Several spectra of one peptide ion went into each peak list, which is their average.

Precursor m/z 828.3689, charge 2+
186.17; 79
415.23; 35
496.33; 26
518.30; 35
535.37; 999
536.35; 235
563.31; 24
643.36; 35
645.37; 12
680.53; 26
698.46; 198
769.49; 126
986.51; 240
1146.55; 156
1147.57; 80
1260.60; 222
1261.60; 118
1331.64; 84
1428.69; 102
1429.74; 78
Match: LNPANC[Carbamidomethyl]GC[Carbamidomethyl]AYPYAGK
Match confidence: confident, 99%
Modifications: carbamidomethylation on C6 and carbamidomethylation on C8; Calculated mass: 1654.7232 Da; Residues whose order the peaks leave open: L1-N2, G7-C8, P11-K15
Peak annotations: 186.17 = y2-H2O, 518.30 = y5-NH3, 535.37 = y5, 536.35 = y5 isotope, 680.53 = y6-H2O, 698.46 = y6, 769.49 = y7, 986.51 = y9, 1146.55 = y10, 1147.57 = y10 isotope, 1260.60 = y11, 1261.60 = y11 isotope, 1331.64 = y12, 1428.69 = y13, 1429.74 = y13 isotope

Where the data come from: The material is from Zea mays. Spectra were acquired by HCD fragmentation. MS2 resolution: low (0.5 m/z tolerance).